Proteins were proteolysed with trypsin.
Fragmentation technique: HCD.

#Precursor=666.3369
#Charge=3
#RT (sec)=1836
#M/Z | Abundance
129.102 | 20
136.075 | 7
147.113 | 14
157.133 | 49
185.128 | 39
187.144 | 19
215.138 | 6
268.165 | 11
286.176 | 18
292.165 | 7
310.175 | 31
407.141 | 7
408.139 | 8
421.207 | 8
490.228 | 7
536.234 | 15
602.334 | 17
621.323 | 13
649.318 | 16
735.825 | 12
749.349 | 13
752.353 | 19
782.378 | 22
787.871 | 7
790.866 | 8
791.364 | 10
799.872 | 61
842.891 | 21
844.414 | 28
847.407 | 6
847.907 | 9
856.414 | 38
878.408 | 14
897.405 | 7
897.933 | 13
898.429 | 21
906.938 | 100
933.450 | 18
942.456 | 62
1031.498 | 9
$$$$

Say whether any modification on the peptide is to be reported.
Nope.

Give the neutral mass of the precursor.
1995.989 Da; that is (m/z − 1.00728) times 3.

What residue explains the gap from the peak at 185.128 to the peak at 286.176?
A residue mass of 101.048, that of threonine (T), matches the observed gap of 101.048.

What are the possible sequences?
  LATLTSRVEEDSNRDYK 99%

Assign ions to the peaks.
- 906.938: y(15) 2+
- 942.456: y(16) 2+
- 799.872: y(13) 2+
- 157.133: a(2)
- 185.128: b(2)
- 856.414: y(14) 2+
- 310.175: y(2)
- 844.414: b(15) 2+
- 782.378: y(6)
- 898.429: y(15)-NH3 2+
- 129.102: y(1)-H2O
- 187.144: int(TL-CO)
- 286.176: b(3)
- 933.450: y(16)-H2O 2+
- 147.113: y(1)
- 897.933: y(15)-H2O 2+
- 749.349: y(12) 2+
- 268.165: b(3)-H2O
- 791.364: y(13)-NH3 2+
- 847.907: y(14)-NH3 2+
- 790.866: y(13)-H2O 2+
- 897.405: y(7)
- 136.075: immonium Y
- 292.165: y(2)-H2O
- 847.407: y(14)-H2O 2+
- 215.138: int(TL)

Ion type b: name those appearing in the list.
b2, b3 and b15.

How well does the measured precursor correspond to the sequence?
With a calculated m/z of 666.3360, the error comes to +1.4 ppm.

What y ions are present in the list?
y1, y2, y6, y7, y12, y13, y14, y15 and y16.